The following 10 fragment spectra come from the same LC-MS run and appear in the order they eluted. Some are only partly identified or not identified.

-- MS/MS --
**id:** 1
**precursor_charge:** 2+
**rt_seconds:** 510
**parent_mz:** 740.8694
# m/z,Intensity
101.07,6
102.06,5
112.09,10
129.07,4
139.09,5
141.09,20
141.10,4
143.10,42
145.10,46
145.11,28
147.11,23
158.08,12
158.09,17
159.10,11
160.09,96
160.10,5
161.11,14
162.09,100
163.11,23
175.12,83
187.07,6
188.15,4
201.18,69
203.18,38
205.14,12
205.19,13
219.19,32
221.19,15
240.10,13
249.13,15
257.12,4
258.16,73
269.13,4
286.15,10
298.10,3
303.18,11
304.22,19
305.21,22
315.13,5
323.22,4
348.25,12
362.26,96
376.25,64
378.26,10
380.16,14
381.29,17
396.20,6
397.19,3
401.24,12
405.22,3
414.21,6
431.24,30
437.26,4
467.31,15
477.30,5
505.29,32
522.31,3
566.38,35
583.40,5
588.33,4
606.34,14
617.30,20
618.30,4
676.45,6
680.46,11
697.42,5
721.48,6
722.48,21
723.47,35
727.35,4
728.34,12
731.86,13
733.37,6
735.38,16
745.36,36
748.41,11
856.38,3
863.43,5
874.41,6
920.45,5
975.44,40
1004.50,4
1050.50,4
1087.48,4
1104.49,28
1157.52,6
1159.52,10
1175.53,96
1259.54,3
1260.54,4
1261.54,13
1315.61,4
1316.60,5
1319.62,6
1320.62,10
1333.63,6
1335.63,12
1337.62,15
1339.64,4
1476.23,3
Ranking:
1. (itraq8)-AETEQGEQQR as its M+1 isotope (prob. 99%)
PTMs: an iTRAQ 8-plex tag on the N-terminus
Explained intensity: 29%
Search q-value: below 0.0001
Peak assignments: 101.07 (immonium Q), 102.06 (immonium E), 112.09 (immonium R-NH3), 158.09 (y1-NH3), 175.12 (y1), 286.15 (y2-NH3), 303.18 (y2), 305.21 (tag ion), 315.13 (internal EQG), 348.25 (a1), 376.25 (b1), 414.21 (y3-NH3), 431.24 (y3), 477.30 (a2), 505.29 (b2), 588.33 (b3-H2O), 606.34 (b3), 617.30 (y5), 727.35 (y6-H2O), 728.34 (y6-NH3), 731.86 (prec-NH3++), 735.38 (b4), 745.36 (y6), 856.38 (y7-H2O), 863.43 (b5), 874.41 (y7), 920.45 (b6), 975.44 (y8), 1087.48 (y9-NH3), 1104.49 (y9)

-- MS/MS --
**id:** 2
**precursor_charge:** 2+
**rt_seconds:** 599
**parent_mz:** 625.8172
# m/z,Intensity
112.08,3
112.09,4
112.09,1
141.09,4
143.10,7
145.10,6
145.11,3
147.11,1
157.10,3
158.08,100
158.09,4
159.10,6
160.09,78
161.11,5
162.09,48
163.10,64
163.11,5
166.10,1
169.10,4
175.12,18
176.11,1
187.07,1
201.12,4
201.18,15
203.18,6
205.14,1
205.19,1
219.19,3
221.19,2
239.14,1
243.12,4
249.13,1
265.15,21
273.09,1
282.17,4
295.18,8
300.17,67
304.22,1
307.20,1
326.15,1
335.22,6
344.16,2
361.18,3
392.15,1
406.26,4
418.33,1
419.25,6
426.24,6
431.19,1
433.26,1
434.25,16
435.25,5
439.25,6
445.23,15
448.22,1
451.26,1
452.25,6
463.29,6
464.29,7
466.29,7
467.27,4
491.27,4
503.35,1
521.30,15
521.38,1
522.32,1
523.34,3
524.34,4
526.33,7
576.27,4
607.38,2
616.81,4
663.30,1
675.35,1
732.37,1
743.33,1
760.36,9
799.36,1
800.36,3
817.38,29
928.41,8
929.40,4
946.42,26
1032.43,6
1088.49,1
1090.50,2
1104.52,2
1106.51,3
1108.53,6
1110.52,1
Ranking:
1. (itraq8)-Q(deam)GPSGASGER (prob. 90%)
PTMs: an iTRAQ 8-plex tag on the N-terminus and deamidation on Q1
Explained intensity: 15%
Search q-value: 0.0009
Peak assignments: 112.09 (immonium R-NH3), 158.09 (y1-NH3), 175.12 (y1), 344.16 (y3-NH3), 361.18 (y3), 406.26 (a1), 431.19 (y4-NH3), 434.25 (b1), 448.22 (y4), 491.27 (b2), 576.27 (y6), 616.81 (prec-H2O++), 663.30 (y7), 675.35 (b4), 732.37 (b5), 743.33 (y8-NH3), 760.36 (y8), 799.36 (y9-H2O), 800.36 (y9-NH3), 817.38 (y9)

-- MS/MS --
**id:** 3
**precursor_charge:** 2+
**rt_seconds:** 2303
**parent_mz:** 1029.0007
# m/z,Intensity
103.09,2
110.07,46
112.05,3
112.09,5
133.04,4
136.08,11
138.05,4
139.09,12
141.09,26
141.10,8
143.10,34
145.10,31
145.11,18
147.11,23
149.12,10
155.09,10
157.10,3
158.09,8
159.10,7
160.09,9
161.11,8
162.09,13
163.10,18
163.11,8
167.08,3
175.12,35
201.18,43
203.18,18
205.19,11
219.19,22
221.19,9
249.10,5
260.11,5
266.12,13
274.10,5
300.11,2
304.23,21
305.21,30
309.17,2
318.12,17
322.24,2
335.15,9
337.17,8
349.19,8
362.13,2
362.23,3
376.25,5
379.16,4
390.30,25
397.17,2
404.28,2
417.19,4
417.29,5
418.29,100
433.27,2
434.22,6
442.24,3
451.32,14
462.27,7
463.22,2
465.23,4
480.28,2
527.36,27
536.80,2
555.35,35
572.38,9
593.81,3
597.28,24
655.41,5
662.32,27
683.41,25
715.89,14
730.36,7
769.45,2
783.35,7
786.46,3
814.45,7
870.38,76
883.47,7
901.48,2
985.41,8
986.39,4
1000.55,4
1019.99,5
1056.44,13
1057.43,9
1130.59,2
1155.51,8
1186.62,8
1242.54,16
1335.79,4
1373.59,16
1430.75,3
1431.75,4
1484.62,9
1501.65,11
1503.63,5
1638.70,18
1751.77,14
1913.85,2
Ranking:
1. (itraq8)-LHQMSVADSGEYVC(cam)R as its M+1 isotope (prob. 99%)
PTMs: an iTRAQ 8-plex tag on the N-terminus and carbamidomethylation on C14
Explained intensity: 52%
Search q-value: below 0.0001
Peak assignments: 110.07 (immonium H), 112.09 (immonium R-NH3), 133.04 (immonium C(cam)), 136.08 (immonium Y), 158.09 (y1-NH3), 175.12 (y1), 260.11 (internal QM), 266.12 (internal HQ), 274.10 (internal ADS), 318.12 (y2-NH3), 335.15 (y2), 390.30 (a1), 397.17 (internal HQM), 417.19 (y3-NH3), 418.29 (b1), 434.22 (y3), 527.36 (a2), 555.35 (b2), 593.81 (b8++), 597.28 (y4), 655.41 (a3), 683.41 (b3), 730.36 (b11++), 783.35 (y6), 786.46 (a4), 814.45 (b4), 870.38 (y7), 883.47 (b5-H2O), 901.48 (b5), 985.41 (y8), 1000.55 (b6), 1019.99 (prec-NH3++), 1056.44 (y9), 1155.51 (y10), 1186.62 (b8), 1242.54 (y11), 1373.59 (y12), 1484.62 (y13-NH3), 1501.65 (y13), 1638.70 (y14)

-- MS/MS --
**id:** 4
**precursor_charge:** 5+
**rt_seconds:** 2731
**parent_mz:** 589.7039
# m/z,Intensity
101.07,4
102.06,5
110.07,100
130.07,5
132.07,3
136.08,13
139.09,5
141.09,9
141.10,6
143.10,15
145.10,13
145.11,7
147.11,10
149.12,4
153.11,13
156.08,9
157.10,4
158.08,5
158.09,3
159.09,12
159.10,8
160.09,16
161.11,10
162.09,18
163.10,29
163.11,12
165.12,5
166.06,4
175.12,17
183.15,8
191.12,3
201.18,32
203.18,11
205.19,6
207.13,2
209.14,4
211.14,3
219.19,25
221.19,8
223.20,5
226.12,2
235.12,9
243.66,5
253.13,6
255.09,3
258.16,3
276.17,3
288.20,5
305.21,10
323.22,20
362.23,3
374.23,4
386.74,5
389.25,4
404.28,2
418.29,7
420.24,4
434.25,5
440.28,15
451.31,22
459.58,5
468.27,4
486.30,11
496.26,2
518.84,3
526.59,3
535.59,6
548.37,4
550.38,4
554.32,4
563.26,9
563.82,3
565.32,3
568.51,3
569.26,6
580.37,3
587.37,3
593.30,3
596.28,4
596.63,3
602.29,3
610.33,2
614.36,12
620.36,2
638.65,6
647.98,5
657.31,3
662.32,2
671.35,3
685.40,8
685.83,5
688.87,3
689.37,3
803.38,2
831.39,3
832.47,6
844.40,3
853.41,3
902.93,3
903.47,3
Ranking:
1. (itraq8)-C(cam)TYRPAMEGPHTVHVAFAGAPITR as its M+1 isotope (prob. 99%)
PTMs: an iTRAQ 8-plex tag on the N-terminus and carbamidomethylation on C1
Explained intensity: 30%
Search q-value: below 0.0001
Peak assignments: 102.06 (immonium E), 110.07 (immonium H), 136.08 (immonium Y), 158.09 (y1-NH3), 175.12 (y1), 226.12 (internal GAP), 243.66 (y4++), 258.16 (y2-H2O), 276.17 (y2), 389.25 (y3), 486.30 (y4), 535.59 (b11+++), 569.26 (b12+++), 602.29 (b13+++), 614.36 (y6), 647.98 (b14+++), 657.31 (b8++), 685.40 (y7), 685.83 (b9++), 832.47 (y8), 844.40 (b12-H2O++), 853.41 (b12++), 902.93 (b13++)

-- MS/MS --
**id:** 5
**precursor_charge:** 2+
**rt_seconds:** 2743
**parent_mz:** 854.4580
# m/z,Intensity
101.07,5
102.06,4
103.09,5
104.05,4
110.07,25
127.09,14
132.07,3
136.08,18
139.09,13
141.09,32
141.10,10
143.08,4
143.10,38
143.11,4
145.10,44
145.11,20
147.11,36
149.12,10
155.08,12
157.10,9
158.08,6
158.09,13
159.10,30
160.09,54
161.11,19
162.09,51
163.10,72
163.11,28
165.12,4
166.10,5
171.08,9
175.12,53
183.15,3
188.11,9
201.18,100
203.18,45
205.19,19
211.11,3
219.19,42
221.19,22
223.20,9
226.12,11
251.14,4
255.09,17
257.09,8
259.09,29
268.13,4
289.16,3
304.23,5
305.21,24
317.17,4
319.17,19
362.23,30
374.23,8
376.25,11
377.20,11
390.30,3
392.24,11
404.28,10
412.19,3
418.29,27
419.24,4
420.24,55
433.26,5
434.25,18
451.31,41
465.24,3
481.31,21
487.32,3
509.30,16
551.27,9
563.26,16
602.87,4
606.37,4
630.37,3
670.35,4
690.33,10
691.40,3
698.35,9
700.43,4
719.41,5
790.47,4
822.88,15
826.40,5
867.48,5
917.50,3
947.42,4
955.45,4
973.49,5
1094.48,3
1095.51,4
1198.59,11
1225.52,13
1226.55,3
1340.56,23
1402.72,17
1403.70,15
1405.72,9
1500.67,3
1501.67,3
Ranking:
1. (itraq8)-GFPQPILSEDGSR as its M+1 isotope (prob. 30%)
Peak assignments: 101.07 (immonium Q), 102.06 (immonium E), 158.09 (y1-NH3), 175.12 (y1), 319.17 (y3), 362.23 (b1), 481.31 (a2), 509.30 (b2), 551.27 (y10++), 973.49 (y9), 1198.59 (y11)

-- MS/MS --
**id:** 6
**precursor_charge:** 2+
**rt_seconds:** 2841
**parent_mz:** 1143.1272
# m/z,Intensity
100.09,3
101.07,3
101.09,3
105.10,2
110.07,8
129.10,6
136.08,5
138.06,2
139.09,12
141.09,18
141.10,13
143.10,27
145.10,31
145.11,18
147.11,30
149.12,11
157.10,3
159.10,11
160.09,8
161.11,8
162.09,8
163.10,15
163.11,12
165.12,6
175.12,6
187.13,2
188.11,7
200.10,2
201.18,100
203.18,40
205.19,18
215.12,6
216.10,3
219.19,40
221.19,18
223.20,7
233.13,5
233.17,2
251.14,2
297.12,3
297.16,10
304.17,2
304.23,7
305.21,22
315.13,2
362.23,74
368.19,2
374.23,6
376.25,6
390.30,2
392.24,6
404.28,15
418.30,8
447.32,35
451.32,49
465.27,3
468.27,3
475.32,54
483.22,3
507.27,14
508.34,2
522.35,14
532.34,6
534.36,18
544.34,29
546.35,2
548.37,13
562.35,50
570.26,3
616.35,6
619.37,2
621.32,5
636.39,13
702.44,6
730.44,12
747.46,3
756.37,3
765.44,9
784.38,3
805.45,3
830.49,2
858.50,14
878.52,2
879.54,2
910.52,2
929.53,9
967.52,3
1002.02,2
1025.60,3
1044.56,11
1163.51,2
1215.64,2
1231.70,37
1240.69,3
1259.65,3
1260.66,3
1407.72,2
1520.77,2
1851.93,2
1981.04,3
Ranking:
1. (itraq8)-GLSPAQADSQFLENAK(itraq8) as its M+1 isotope (prob. 99%)
PTMs: an iTRAQ 8-plex tag on the N-terminus and an iTRAQ 8-plex tag on K16
Explained intensity: 39%
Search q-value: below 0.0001
Peak assignments: 101.07 (immonium Q), 297.16 (internal PAQ), 305.21 (tag ion), 362.23 (b1), 368.19 (internal PAQA), 447.32 (a2), 451.32 (y1), 475.32 (b2), 483.22 (internal PAQAD), 522.35 (y2), 534.36 (a3), 544.34 (b3-H2O), 562.35 (b3), 619.37 (y3-NH3), 636.39 (y3), 702.44 (a5), 730.44 (b5), 765.44 (y4), 830.49 (a6), 858.50 (b6), 878.52 (y5), 929.53 (b7), 1025.60 (y6), 1044.56 (b8), 1240.69 (y8), 1259.65 (b10)

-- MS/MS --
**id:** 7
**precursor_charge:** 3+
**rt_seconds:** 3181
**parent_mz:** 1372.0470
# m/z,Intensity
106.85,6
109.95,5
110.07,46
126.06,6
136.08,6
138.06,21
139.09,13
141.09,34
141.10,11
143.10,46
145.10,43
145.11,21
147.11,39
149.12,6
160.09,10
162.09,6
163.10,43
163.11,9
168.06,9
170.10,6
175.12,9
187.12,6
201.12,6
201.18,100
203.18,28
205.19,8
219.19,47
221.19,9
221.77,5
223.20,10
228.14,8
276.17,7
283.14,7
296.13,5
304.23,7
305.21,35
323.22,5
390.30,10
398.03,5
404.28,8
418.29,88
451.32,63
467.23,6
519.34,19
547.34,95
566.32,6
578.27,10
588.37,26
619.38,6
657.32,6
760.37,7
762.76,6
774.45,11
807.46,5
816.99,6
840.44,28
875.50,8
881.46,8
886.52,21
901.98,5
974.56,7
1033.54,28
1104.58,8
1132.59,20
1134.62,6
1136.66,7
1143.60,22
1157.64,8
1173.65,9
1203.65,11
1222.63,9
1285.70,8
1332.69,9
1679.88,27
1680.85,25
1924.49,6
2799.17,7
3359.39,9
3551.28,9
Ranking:
1. (itraq8)-IEPSSSQVAEGQTLDLNC(cam)VVPGQSHAQVTWHK(itraq8) as its M+3 isotope (prob. 85%)
PTMs: an iTRAQ 8-plex tag on the N-terminus, carbamidomethylation on C18 and an iTRAQ 8-plex tag on K32
Explained intensity: 41%
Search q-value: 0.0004
Peak assignments: 110.07 (immonium H), 283.14 (internal PGQ), 296.13 (internal SHA), 305.21 (tag ion), 390.30 (a1), 418.29 (b1), 451.32 (y1), 519.34 (a2), 547.34 (b2), 588.37 (y2), 774.45 (y3), 840.44 (y12++), 875.50 (y4), 881.46 (y13-NH3++), 974.56 (y5), 1033.54 (b7), 1132.59 (b8), 1173.65 (y7), 1203.65 (b9), 1332.69 (b10), 1679.88 (y12)

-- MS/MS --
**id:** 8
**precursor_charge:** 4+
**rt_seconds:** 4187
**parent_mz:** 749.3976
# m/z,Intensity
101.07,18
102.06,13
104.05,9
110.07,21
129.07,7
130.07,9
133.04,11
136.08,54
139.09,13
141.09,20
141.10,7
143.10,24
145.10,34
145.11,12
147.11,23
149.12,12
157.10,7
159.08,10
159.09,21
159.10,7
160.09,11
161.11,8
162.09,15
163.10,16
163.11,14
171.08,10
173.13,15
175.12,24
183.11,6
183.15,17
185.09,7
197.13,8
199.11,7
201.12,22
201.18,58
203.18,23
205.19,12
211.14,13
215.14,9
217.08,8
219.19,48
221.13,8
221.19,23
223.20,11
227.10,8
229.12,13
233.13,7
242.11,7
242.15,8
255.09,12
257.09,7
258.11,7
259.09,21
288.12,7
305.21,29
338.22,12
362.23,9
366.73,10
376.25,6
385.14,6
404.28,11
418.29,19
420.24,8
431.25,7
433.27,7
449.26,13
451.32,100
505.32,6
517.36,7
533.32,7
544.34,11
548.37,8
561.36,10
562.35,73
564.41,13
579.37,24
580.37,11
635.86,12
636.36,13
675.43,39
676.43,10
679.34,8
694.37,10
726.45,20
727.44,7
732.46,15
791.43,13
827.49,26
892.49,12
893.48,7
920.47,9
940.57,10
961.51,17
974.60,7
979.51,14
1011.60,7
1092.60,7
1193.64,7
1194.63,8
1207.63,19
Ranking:
1. (itraq8)-GSLLGC(cam)SIDITSAADSEAITFQK(itraq8) as its M+2 isotope (prob. 99%)
PTMs: an iTRAQ 8-plex tag on the N-terminus, carbamidomethylation on C6 and an iTRAQ 8-plex tag on K23
Explained intensity: 34%
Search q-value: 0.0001
Peak assignments: 101.07 (immonium Q), 102.06 (immonium E), 133.04 (immonium C(cam)), 258.11 (internal AAD), 288.12 (internal SEA), 305.21 (tag ion), 362.23 (b1), 431.25 (b2-H2O), 449.26 (b2), 451.32 (y1), 544.34 (b3-H2O), 561.36 (y2-H2O), 562.35 (b3), 579.37 (y2), 675.43 (b4), 726.45 (y3), 732.46 (b5), 827.49 (y4), 892.49 (b6), 893.48 (y14++), 940.57 (y5), 961.51 (b7-H2O), 979.51 (b7), 1011.60 (y6), 1092.60 (b8), 1207.63 (b9)

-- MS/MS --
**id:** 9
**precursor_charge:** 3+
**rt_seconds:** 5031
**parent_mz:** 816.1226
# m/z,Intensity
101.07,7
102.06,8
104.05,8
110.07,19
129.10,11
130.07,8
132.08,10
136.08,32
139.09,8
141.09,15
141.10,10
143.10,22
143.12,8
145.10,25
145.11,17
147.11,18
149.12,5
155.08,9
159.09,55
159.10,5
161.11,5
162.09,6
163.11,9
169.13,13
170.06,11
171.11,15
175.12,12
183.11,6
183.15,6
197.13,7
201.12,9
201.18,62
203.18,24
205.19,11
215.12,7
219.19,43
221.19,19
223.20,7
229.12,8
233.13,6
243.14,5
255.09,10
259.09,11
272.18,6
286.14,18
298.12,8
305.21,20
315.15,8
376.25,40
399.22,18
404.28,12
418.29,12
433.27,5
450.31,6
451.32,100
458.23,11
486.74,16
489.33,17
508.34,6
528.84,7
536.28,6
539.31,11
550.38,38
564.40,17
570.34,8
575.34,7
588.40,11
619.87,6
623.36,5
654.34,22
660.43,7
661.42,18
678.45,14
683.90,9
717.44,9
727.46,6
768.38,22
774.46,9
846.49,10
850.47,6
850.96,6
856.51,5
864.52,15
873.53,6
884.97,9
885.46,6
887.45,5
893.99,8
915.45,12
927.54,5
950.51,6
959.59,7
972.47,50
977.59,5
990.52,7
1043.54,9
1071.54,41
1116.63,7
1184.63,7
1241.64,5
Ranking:
1. (itraq8)-AYDNFGVLGLDLWQVK(itraq8) (prob. 99%)
PTMs: an iTRAQ 8-plex tag on the N-terminus and an iTRAQ 8-plex tag on K16
Explained intensity: 42%
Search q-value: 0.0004
Peak assignments: 101.07 (immonium Q), 136.08 (immonium Y), 159.09 (immonium W), 286.14 (internal GLD), 305.21 (tag ion), 376.25 (b1), 399.22 (internal LGLD), 451.32 (y1), 539.31 (b2), 550.38 (y2), 623.36 (y8-NH3++), 654.34 (b3), 660.43 (y3-H2O), 661.42 (y3-NH3), 678.45 (y3), 768.38 (b4), 864.52 (y4), 887.45 (a5), 915.45 (b5), 972.47 (b6), 977.59 (y5), 1043.54 (a7), 1071.54 (b7), 1184.63 (b8), 1241.64 (b9)

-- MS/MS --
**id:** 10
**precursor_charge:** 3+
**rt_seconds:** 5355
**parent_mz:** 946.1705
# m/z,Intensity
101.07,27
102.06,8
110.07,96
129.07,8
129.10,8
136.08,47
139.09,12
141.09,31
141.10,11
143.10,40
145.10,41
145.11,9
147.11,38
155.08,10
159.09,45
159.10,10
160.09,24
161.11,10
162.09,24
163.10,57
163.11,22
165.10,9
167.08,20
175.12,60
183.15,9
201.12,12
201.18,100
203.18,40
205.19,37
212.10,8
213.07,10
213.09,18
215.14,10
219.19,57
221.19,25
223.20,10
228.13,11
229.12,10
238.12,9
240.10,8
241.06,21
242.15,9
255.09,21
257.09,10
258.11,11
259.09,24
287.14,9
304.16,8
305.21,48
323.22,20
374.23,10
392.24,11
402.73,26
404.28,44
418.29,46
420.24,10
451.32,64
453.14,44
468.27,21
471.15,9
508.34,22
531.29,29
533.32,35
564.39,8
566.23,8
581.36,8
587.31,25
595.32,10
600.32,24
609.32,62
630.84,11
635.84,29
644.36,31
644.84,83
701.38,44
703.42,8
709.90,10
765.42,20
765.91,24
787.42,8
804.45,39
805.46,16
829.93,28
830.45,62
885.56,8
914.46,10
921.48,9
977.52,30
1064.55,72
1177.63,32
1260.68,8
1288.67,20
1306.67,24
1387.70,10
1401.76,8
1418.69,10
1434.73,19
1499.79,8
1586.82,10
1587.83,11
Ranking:
1. (itraq8)-LDRDPASGTALQEISFWLNLER as its M+1 isotope (prob. 99%)
PTMs: an iTRAQ 8-plex tag on the N-terminus
Explained intensity: 38%
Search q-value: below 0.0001
Peak assignments: 101.07 (immonium Q), 102.06 (immonium E), 159.09 (immonium W), 175.12 (y1), 287.14 (y2-NH3), 304.16 (y2), 402.73 (b4++), 418.29 (b1), 531.29 (y4), 533.32 (b2), 600.32 (b9-H2O++), 609.32 (b9++), 635.84 (b10-H2O++), 644.36 (y5), 644.84 (b10++), 701.38 (b11++), 787.42 (b4-NH3), 804.45 (b4), 829.93 (b13++), 830.45 (y6), 921.48 (b15-NH3++), 977.52 (y7), 1064.55 (y8), 1177.63 (y9), 1260.68 (a10), 1288.67 (b10), 1306.67 (y10), 1401.76 (b11), 1434.73 (y11)

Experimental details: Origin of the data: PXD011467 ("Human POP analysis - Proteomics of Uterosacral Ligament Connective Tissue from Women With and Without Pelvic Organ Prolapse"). Derived from Homo sapiens. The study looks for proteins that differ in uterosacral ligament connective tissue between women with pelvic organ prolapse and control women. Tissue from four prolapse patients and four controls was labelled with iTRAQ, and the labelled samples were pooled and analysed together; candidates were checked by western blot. The digestion used trypsin. Acquisition was done on Q Exactive.